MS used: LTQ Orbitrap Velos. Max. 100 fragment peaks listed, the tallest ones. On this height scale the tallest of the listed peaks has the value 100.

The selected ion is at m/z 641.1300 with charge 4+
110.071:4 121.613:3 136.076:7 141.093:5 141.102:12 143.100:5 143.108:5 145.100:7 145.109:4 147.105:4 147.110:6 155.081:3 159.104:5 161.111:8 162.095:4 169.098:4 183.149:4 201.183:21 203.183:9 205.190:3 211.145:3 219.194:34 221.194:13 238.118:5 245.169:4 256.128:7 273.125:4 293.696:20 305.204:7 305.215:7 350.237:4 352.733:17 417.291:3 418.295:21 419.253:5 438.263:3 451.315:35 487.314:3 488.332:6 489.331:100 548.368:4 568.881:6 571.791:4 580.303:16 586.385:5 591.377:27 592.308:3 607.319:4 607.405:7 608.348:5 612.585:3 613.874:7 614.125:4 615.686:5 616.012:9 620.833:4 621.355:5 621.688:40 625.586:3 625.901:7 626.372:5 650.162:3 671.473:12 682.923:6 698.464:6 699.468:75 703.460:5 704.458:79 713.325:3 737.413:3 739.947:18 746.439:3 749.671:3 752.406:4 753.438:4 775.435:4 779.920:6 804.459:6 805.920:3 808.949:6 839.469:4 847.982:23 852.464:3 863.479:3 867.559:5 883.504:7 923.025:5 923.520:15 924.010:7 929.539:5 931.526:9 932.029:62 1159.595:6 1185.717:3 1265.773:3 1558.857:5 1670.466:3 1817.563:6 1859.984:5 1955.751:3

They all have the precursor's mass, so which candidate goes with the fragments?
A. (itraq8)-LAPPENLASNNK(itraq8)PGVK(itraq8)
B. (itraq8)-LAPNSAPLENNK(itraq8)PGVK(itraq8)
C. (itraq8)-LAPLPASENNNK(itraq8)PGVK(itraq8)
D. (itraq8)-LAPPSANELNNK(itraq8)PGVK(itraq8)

Candidate C: (itraq8)-LAPLPASENNNK(itraq8)PGVK(itraq8). Matched b and y ions by option: 11 for A, 13 for B, 18 for C and 11 for D.

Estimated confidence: 99%
Assigned peaks: 141.10: int AP-CO, 155.08: int PG, 169.10: int AP, 183.15: int PL-CO, 211.15: int PL, 238.12: int PAS-H2O, 256.13: int PAS, 305.22: whole tag, 352.73: y4 2+, 418.30: b1, 451.32: y1, 489.33: b2, 568.88: y5 2+, 586.39: b3, 607.41: y3, 621.69: y12 3+, 625.90: y6 2+, 671.47: a4, 682.92: y7 2+, 699.47: b4, 704.46: y4, 739.95: y8 2+, 775.44: int NNNK(itraq8), 839.47: y10-NH3 2+, 847.98: y10 2+, 867.56: b6, 883.50: y11 2+, 923.03: y12-H2O 2+, 923.52: y12-NH3 2+, 924.01: y12-NH3 2+ iso1, 929.54: b12 2+, 932.03: y12 2+